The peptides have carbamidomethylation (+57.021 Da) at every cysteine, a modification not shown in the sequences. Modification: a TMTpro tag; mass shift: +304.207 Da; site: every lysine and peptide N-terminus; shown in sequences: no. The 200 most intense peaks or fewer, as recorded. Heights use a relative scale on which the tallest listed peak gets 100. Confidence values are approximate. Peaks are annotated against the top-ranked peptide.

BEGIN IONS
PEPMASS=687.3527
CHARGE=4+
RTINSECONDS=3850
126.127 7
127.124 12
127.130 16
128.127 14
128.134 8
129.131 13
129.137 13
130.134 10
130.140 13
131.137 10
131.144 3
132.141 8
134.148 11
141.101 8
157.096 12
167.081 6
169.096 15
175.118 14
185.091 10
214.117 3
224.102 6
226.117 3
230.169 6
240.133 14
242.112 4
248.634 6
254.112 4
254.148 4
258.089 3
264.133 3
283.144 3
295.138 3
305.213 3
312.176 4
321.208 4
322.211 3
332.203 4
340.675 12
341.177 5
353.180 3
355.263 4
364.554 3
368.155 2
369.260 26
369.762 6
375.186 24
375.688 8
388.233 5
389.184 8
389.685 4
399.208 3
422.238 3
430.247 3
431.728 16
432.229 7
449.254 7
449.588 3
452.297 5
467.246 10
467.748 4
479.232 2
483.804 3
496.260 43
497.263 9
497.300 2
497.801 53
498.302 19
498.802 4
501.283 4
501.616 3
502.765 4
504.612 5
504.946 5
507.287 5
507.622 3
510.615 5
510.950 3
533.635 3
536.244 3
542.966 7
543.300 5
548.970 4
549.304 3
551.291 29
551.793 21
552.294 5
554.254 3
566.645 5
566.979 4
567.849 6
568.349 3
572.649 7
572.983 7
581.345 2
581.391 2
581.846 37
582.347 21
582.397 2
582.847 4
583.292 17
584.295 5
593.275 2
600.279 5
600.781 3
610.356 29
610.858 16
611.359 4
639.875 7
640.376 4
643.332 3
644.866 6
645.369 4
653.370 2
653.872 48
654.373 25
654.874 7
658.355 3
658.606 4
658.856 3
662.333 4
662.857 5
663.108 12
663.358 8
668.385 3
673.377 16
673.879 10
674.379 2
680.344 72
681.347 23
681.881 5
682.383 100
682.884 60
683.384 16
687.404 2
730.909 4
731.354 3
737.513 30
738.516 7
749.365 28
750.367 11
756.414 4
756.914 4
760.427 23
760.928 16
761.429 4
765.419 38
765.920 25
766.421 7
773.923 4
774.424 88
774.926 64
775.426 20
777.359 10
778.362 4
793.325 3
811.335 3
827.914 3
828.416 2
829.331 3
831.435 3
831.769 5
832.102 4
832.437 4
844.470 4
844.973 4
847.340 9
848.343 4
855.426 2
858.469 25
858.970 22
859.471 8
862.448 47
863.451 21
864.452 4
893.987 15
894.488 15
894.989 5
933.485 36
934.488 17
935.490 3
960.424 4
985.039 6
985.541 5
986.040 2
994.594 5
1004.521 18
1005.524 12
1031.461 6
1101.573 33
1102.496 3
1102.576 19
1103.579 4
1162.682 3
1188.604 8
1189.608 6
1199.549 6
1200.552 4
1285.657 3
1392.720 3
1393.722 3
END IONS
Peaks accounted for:
  175.118 y1
  312.176 y2
  399.208 y3
  496.260 y4
  248.634 y4^2
  583.292 y5
  680.344 y6
  340.675 y6^2
  847.340 y7
  960.424 y8
  1031.461 y9
  1102.496 y10
  1199.549 y11
  600.279 y11^2
  737.513 b1
  369.260 b1^2
  994.594 b3
  497.801 b3^2
  1162.682 b5
  581.846 b5^2
  610.356 b6^2
  653.872 b7^2
  682.383 b8^2
  730.909 b9^2
  774.424 b10^2
  858.469 b12^2
  893.987 b13^2
  479.232 y4-17
  283.144 y5-18^2
  662.333 y6-18
  749.365 y7-98
  829.331 y7-18
  375.186 y7-98^2
  862.448 y8-98
  431.728 y8-98^2
  933.485 y9-98
  467.246 y9-98^2
  1004.521 y10-98
  502.765 y10-98^2
  1101.573 y11-98
  551.291 y11-98^2
  1188.604 y12-98
  1285.657 y13-98
  643.332 y13-98^2
  827.914 y18-98^2
  644.866 b7-18^2
  673.377 b8-18^2
  765.419 b10-18^2
  985.039 b15-98^2
  662.857 p-98^4
  141.101 internal PA-28
  157.096 internal PS-28
  167.081 internal PS-18
  169.096 internal PA
  185.091 internal PS
  224.102 internal SGP-18
  226.117 internal PAG
  240.133 internal PAA
  242.112 internal SGP
  258.089 internal PC
  353.180 internal PSPA
  305.213 intact tag
  126.127 tag reporter
  127.124 tag reporter
  127.130 tag reporter
  128.127 tag reporter
  128.134 tag reporter
  129.131 tag reporter
  129.137 tag reporter
  130.134 tag reporter
  130.140 tag reporter
  131.137 tag reporter
  131.144 tag reporter
  132.141 tag reporter
  134.148 tag reporter
  341.177 y6^2 isotope
  369.762 b1^2 isotope
  375.688 y7-98^2 isotope
  432.229 y8-98^2 isotope
  467.748 y9-98^2 isotope
  497.263 y4 isotope
  498.302 b3^2 isotope
  498.802 b3^2 2nd isotope
  551.793 y11-98^2 isotope
  552.294 y11-98^2 2nd isotope
  582.347 b5^2 isotope
  582.847 b5^2 2nd isotope
  584.295 y5 isotope
  600.781 y11^2 isotope
  610.858 b6^2 isotope
  611.359 b6^2 2nd isotope
  645.369 b7-18^2 isotope
  654.373 b7^2 isotope
  654.874 b7^2 2nd isotope
  663.108 p-98^4 isotope
  663.358 p-98^4 2nd isotope
  673.879 b8-18^2 isotope
  674.379 b8-18^2 2nd isotope
  681.347 y6 isotope
  682.884 b8^2 isotope
  683.384 b8^2 2nd isotope
  738.516 b1 isotope
  750.367 y7-98 isotope
  765.920 b10-18^2 isotope
  766.421 b10-18^2 2nd isotope
  774.926 b10^2 isotope
  775.426 b10^2 2nd isotope
  828.416 y18-98^2 isotope
  848.343 y7 isotope
  858.970 b12^2 isotope
  859.471 b12^2 2nd isotope
  863.451 y8-98 isotope
  864.452 y8-98 2nd isotope
  894.488 b13^2 isotope
  894.989 b13^2 2nd isotope
  934.488 y9-98 isotope
  935.490 y9-98 2nd isotope
  985.541 b15-98^2 isotope
  986.040 b15-98^2 2nd isotope
  1005.524 y10-98 isotope
  1102.576 y11-98 isotope
  1103.579 y11-98 2nd isotope
  1189.608 y12-98 isotope
  1200.552 y11 isotope
Potential peptides: {"KPCPAGSGPSPAALS[+79.9663]PSPSHR": "99%"}
PTMs: phosphorylation on S15
Theoretical neutral mass: 2745.3919 Da
Explained intensity: 85%
Bonds covered: 18 of 20
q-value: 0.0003
Order taken from the database: P2-C3, P4-A5

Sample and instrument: Sample details: fraction: 6. Digestion enzyme: trypsin. Fragmentation was carried out by HCD.